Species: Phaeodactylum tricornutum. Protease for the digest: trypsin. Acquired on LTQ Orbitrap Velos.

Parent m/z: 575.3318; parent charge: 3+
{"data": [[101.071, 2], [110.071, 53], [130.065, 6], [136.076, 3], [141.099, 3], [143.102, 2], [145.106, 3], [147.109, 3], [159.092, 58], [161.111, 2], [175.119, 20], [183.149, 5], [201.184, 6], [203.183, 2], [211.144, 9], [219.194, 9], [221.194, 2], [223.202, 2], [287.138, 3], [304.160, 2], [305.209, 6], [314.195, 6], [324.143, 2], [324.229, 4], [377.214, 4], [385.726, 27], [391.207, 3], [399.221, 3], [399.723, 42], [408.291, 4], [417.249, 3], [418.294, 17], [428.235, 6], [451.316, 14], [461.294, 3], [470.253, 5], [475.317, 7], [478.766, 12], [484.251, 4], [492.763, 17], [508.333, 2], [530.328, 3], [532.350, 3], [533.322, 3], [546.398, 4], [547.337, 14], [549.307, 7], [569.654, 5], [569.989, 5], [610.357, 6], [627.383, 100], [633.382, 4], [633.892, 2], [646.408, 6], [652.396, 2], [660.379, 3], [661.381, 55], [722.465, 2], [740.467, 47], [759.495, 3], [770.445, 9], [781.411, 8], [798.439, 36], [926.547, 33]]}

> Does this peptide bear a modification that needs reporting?
Yes. Modification entry: an iTRAQ 8-plex tag on the N-terminus.

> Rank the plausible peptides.
(+304.21)-LENHWLPLIER
Match confidence: 0.99

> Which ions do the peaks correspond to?
627.383 (y5); 159.092 (Imm-W); 661.381 (b3); 110.071 (Imm-H); 740.467 (y6); 399.723 (b4^2); 798.439 (b4); 926.547 (y7); 175.119 (y1); 418.294 (b1); 492.763 (b5^2); 547.337 (b2); 211.144 (internal-LP); 770.445 (a4); 781.411 (b4-17); 549.307 (b6^2); 610.357 (y5-17); 314.195 (y5^2); 569.989 (parent-17^3 13C); 183.149 (internal-LP-28); 569.654 (parent-17^3); 633.382 (a3); 484.251 (b5-17^2); 324.229 (internal-LPL); 417.249 (y3); 391.207 (b4-17^2); 530.328 (y4); 287.138 (y2-17); 304.160 (y2); 722.465 (y6-18); 324.143 (internal-HW)

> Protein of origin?
EF-hand domain-containing protein (PHATRDRAFT_45953, B7FZ98), residues 159 to 169.

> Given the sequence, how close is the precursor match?
The theoretical m/z is 575.3314, which gives an error of +0.7 ppm.

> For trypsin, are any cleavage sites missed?
Count: 0.